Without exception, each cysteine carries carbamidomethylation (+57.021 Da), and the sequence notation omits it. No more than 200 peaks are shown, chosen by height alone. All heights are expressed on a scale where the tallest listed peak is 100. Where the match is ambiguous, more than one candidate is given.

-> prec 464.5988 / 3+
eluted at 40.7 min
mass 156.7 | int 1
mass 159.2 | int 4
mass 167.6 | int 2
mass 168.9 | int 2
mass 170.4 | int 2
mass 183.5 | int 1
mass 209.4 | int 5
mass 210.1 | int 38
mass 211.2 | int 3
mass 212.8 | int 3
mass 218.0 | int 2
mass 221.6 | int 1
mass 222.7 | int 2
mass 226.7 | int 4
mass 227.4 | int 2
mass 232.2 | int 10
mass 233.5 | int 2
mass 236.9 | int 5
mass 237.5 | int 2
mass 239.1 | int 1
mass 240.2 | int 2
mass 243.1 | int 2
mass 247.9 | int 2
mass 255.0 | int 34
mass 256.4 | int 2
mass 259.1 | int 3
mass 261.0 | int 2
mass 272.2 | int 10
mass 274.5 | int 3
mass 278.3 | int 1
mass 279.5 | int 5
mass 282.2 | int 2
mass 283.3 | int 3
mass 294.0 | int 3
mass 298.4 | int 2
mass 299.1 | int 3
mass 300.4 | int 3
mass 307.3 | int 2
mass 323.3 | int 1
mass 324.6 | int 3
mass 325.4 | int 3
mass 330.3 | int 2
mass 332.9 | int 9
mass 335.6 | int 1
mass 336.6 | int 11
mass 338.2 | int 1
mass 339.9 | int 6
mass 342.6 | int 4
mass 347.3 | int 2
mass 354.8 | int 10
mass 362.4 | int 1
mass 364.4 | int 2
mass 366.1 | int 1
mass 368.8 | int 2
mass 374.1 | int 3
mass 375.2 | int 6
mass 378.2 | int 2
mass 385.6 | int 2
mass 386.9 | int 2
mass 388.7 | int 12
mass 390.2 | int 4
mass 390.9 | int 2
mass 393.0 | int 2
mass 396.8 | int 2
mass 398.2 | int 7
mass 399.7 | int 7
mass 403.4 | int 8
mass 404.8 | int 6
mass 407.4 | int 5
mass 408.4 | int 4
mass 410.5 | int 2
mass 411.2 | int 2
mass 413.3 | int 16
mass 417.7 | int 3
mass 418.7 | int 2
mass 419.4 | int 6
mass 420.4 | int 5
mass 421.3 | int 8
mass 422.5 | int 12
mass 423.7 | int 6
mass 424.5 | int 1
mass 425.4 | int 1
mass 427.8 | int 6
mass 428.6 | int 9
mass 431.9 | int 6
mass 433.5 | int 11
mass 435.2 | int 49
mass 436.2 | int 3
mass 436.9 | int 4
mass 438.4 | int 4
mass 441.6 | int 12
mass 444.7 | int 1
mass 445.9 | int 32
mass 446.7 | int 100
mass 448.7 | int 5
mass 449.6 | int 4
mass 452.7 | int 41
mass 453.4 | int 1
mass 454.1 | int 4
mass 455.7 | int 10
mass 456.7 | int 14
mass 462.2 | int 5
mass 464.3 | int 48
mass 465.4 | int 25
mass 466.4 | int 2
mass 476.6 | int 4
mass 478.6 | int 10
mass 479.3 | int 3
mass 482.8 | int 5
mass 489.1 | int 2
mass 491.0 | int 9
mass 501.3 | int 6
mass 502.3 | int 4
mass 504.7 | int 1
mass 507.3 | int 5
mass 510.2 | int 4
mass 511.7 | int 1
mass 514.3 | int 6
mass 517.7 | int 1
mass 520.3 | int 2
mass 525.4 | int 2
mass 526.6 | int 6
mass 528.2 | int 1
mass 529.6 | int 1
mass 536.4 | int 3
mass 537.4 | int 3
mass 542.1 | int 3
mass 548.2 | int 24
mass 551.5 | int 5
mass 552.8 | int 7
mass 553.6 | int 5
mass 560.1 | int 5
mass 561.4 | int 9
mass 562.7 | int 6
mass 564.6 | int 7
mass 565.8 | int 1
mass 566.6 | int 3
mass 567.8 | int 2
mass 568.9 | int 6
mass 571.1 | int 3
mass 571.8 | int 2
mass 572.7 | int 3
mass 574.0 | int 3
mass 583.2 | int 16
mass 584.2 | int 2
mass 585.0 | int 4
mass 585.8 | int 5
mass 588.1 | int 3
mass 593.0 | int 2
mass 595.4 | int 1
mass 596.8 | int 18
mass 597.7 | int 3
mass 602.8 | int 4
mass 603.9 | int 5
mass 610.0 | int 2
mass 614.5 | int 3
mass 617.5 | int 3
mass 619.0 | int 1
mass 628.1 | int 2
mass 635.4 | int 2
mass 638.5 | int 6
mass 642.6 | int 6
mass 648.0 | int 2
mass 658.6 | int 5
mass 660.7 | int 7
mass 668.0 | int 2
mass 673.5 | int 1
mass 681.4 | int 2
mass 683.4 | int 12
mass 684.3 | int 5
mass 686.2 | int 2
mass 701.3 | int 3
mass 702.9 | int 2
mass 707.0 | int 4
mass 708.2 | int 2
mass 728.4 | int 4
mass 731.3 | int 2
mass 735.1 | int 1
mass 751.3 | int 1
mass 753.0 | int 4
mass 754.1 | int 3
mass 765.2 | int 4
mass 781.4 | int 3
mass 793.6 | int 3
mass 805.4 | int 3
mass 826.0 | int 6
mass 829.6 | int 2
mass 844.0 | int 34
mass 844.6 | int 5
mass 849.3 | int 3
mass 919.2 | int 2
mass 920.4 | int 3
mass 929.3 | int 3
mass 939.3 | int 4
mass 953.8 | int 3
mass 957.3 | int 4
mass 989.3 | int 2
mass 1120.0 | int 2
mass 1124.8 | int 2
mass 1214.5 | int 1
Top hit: LLLLGSSCIYPR (very high)
Calculated mass: 1390.7643 Da
Precursor error: +7.4 ppm
Bond coverage: 7 of 11
Species: Trichococcus patagoniensis
Precursor neutral mass: 1390.775 Da
Order taken from the database: P11-R12
Explained peaks:
255.0,y2-NH3
272.2,y2
354.8,y5^2
422.5,b8^2
435.2,y3
436.2,y3 13C
441.6,y7^2
510.2,b5
548.2,y4
583.2,y10^2
939.3,y8

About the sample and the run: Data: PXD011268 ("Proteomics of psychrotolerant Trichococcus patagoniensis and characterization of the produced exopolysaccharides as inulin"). Sample: Trichococcus patagoniensis. The sample: strain: DSM 18806T; material: cells; treatment: growth at 0 °C; extract: French press lysate, in-gel tryptic digest; fraction: gel slice d. The protease here was trypsin. These are CID spectra acquired on LTQ Orbitrap. The fragment scans are low resolution (about ±0.5 m/z).